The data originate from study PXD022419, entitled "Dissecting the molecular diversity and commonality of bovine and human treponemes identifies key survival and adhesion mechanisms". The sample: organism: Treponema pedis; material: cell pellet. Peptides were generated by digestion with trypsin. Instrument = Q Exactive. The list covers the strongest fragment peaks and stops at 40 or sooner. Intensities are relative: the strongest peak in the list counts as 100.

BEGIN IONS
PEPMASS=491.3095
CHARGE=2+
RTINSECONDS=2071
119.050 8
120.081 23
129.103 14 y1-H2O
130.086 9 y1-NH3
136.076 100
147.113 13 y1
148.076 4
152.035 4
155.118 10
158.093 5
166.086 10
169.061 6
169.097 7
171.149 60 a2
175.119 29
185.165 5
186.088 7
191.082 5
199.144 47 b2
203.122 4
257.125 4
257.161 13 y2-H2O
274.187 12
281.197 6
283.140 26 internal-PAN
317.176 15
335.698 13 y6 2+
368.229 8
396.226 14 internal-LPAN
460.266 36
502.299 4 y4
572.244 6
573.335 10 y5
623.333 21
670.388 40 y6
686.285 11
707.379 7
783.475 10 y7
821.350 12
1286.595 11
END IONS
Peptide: VVLPANLQK (confidence 0.99)
Formula: C45H80N12O12
Theoretical neutral mass: 980.6019 Da
Mass error: +2.6 ppm
Intensity explained: 42%
Bonds covered: 5 of 8
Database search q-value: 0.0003
Neutral mass: 980.604 Da
Residues whose order the peaks leave open: N6-Q8
Further peaks fit a co-eluting peptide: GQDRDNYYWVR (3+, m/z 491.23): y1 (175.119) | b2 (186.088) | y2 (274.187) | y3 (460.266) | b5 (572.244) | y4 (623.333) | b6 (686.285) | y9 (1286.595)